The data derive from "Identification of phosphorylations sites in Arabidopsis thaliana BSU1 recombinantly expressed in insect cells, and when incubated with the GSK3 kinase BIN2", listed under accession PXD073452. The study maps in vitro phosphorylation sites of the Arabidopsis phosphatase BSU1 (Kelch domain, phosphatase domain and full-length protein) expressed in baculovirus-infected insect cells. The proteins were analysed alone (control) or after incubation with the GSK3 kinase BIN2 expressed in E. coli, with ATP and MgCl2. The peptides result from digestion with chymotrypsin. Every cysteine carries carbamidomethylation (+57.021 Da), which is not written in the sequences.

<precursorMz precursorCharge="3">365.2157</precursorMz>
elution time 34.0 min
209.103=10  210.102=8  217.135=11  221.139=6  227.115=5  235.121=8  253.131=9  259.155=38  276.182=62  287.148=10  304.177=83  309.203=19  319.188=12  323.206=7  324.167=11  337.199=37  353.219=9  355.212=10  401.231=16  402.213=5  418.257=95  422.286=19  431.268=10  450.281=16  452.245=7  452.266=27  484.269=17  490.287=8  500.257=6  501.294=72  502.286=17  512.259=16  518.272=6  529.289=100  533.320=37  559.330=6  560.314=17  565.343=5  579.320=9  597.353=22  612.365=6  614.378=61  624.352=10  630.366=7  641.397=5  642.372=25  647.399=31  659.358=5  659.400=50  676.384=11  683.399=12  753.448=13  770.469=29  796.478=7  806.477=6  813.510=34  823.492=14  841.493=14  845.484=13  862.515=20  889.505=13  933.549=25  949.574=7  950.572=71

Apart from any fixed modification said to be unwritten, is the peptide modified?
None to report.

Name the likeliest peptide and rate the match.
RFPQIKAHP - confident

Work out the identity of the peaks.
y2 at 253.13; y3 at 324.17; y4 at 452.27; y5 at 565.34; b2 at 304.18; b3 at 401.23; b4 at 529.29; b5 at 642.37; b6 at 770.47; y2-H2O at 235.12; y6-NH3 at 676.38; b2-NH3 at 287.15; b4-NH3 at 512.26; b6-NH3 at 753.45; b7-H2O at 823.49; a2 at 276.18; a4 at 501.29; a5 at 614.38; internal KAH at 337.20; internal IKAH at 450.28

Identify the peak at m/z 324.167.
The identity of the m/z 324.167 peak is y3: the last 3 residues (AHP), charge 1+.

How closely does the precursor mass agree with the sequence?
Error in ppm: +5.5 (calculated m/z 365.2137).

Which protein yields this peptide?
Shaggy-related protein kinase zeta (ASK6, Q39010), residues 308 to 316 (not unique: other genes encoding it, 6).